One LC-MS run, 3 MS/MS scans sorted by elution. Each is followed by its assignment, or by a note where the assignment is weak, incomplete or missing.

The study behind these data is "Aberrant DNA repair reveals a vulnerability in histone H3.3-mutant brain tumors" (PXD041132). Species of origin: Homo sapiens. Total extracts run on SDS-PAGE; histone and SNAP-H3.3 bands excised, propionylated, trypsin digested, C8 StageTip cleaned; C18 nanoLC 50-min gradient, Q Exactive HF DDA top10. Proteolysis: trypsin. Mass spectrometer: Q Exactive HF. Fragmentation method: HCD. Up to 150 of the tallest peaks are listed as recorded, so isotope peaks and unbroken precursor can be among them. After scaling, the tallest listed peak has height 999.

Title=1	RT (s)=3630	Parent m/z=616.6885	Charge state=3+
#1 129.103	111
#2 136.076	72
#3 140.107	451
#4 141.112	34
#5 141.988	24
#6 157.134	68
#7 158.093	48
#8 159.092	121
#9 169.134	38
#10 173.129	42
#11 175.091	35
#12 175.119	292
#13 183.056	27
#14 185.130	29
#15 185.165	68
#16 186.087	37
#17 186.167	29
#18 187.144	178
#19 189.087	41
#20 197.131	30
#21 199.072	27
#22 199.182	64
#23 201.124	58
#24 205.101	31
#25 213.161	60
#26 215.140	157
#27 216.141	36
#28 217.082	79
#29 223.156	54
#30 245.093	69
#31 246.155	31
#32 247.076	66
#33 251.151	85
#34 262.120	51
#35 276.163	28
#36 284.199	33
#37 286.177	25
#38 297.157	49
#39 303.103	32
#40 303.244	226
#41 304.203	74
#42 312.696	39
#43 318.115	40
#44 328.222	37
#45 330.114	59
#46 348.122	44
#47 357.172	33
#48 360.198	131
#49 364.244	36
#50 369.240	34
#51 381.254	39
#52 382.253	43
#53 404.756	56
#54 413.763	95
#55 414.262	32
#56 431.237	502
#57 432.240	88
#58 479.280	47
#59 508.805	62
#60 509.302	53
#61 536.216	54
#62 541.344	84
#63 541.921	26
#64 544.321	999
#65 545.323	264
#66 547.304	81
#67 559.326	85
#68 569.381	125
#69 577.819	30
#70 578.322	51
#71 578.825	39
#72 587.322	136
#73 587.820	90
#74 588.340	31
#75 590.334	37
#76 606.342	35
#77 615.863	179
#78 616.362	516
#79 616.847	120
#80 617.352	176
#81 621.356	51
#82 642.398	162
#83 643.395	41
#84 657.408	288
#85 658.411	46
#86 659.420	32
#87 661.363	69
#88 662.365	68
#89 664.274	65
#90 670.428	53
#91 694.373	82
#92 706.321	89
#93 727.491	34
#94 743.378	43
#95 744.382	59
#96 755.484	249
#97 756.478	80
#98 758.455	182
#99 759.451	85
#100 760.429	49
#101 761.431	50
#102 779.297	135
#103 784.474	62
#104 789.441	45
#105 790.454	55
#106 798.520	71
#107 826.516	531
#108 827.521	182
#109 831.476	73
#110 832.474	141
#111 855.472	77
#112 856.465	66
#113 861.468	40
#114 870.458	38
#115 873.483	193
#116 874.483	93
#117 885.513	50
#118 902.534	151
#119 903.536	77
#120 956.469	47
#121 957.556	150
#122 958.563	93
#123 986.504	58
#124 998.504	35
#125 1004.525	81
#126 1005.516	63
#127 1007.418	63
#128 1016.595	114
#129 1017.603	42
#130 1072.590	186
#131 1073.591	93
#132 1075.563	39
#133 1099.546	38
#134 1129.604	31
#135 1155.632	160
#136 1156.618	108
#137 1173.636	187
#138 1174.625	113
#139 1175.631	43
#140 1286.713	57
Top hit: TRVK(prop)TLAM(ox)DTILANAR via the M+2 peak - very likely
Intensity explained: 36%
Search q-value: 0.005
Fragment annotation: 158.09 is y1-NH3, 175.12 is y1, 246.16 is y2, 286.18 is int TLA, 312.70 is b5-H2O++, 328.22 is int TIL, 360.20 is y3, 369.24 is b6-H2O++, 404.76 is b7-H2O++, 413.76 is b7++, 414.26 is b7++ 13C, 431.24 is y4, 432.24 is y4 13C, 541.34 is b4, 544.32 is y5, 545.32 is y5 13C, 642.40 is b5, 643.40 is b5 13C, 657.41 is y6, 658.41 is y6 13C, 659.42 is y6 13C2, 755.48 is b6, 758.46 is y7, 798.52 is a7, 826.52 is b7, 827.52 is b7 13C, 855.47 is y8-H2O, 873.48 is y8, 874.48 is y8 13C

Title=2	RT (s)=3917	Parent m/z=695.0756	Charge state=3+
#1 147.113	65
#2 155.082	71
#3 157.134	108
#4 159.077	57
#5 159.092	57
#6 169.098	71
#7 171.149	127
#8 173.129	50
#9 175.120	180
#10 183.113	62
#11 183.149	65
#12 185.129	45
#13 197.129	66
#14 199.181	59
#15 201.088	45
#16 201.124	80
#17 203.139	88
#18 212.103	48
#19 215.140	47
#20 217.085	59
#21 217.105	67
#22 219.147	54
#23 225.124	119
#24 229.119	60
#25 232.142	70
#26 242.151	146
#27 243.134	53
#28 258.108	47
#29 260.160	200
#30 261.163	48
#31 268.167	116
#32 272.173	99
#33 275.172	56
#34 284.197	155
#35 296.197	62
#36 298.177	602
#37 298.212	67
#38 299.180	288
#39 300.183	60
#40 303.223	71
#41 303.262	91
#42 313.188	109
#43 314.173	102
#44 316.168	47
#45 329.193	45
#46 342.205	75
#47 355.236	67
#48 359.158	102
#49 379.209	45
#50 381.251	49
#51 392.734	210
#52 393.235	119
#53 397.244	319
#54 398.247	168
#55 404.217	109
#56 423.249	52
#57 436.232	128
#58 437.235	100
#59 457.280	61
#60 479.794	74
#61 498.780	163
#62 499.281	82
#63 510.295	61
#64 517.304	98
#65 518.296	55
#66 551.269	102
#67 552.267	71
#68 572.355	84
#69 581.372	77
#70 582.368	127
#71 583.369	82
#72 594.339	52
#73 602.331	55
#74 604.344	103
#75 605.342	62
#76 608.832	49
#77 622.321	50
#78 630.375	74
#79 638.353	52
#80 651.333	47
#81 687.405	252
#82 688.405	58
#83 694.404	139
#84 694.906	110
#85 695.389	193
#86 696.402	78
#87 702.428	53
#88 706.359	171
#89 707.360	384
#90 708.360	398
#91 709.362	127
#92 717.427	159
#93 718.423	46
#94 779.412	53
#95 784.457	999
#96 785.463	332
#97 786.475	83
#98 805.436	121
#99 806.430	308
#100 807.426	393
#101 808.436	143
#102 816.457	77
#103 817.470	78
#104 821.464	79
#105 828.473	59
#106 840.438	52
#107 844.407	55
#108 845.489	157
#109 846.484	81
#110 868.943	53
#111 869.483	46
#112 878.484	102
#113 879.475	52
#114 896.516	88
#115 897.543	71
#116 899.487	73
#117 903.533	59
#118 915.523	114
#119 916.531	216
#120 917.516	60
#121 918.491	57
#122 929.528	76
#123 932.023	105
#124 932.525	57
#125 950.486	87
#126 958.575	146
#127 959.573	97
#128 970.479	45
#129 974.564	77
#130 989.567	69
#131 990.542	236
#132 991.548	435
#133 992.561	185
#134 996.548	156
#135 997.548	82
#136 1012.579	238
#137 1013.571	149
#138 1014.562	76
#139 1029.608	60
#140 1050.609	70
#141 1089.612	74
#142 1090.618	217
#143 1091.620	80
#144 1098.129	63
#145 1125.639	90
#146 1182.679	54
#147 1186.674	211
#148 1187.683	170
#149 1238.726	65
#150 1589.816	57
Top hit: YKGAK(prop)IQLLDLPGIIEGAK - toss-up or YK(prop)GAKIQLLDLPGIIEGAK - long shot
The site of the modification is ambiguous.
Fragment annotation (top candidate): 147.11 is y1, 201.12 is y2-NH3, 258.11 is int EGA, 268.17 is int LPG, 275.17 is y3, 284.20 is int GII, 313.19 is int GAK(prop), 342.21 is int LLD, 355.24 is int IQL, 381.25 is int LPGI, 392.73 is y8++, 393.24 is y8++ 13C, 404.22 is y4, 423.25 is b7++, 479.79 is b8++, 510.30 is int PGIIE, 517.30 is y5, 604.34 is b5, 605.34 is b5 13C, 630.38 is y6, 687.41 is y7, 688.41 is y7 13C, 717.43 is b6, 784.46 is y8, 785.46 is y8 13C, 828.47 is b7-NH3, 845.49 is b7, 896.52 is y17++, 897.54 is y9, 958.58 is b8, 959.57 is b8 13C, 1012.58 is y10, 1125.64 is y11, 1186.67 is b10, 1187.68 is b10 13C, 1238.73 is y12

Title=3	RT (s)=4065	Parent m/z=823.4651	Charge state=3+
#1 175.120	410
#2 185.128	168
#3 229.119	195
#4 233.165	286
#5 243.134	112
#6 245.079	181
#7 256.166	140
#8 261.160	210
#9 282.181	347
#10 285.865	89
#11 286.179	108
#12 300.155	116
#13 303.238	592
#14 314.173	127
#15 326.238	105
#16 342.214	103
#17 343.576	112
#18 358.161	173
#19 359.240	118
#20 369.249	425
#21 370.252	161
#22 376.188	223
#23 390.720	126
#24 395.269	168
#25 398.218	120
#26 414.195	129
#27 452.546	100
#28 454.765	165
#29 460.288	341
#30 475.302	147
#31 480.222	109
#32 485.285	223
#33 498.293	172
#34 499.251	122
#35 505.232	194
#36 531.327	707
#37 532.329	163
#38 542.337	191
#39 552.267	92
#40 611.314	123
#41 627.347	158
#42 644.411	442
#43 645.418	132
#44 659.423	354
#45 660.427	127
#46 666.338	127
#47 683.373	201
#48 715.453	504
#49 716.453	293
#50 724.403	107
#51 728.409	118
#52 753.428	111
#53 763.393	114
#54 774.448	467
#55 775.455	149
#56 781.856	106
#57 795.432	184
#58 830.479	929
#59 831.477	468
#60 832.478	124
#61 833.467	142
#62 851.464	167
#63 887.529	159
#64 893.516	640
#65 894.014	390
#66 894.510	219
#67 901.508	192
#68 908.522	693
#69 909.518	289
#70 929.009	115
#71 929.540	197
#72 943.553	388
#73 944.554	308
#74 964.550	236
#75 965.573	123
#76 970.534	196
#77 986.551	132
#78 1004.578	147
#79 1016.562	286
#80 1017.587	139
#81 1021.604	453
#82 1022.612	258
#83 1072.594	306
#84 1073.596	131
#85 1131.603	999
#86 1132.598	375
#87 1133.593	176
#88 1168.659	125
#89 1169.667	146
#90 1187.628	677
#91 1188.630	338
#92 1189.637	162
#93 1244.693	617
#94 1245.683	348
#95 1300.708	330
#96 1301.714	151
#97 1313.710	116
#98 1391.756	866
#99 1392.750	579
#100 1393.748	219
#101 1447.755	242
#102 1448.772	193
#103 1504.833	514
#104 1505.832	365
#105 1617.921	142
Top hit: LAKENAPAIIFIDEIDAIATK(prop)R - very likely
Intensity explained: 46%
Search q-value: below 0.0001
Fragment annotation: 175.12 is y1, 185.13 is b2, 256.17 is int AIA, 282.18 is int PAI, 286.18 is int IAT, 300.16 is int IDA, 314.17 is b6++, 342.21 is y2-NH3, 358.16 is int IDE, 359.24 is y2, 376.19 is int FID, 395.27 is int PAII, 398.22 is b8++, 454.77 is b9++, 460.29 is y3, 505.23 is int FIDE, 531.33 is y4, 532.33 is y4 13C, 542.34 is int PAIIF, 627.35 is b6, 644.41 is y5, 645.42 is y5 13C, 715.45 is y6, 716.45 is y6 13C, 724.40 is b7, 795.43 is b8, 830.48 is y7, 831.48 is y7 13C, 832.48 is y7 13C2, 908.52 is b9, 909.52 is b9 13C, 943.55 is y8, 944.55 is y8 13C, 1004.58 is b10-NH3, 1021.60 is b10, 1022.61 is b10 13C, 1072.59 is y9, 1073.60 is y9 13C, 1168.66 is b11, 1169.67 is b11 13C, 1187.63 is y10, 1188.63 is y10 13C, 1189.64 is y10 13C2, 1300.71 is y11, 1301.71 is y11 13C, 1447.76 is y12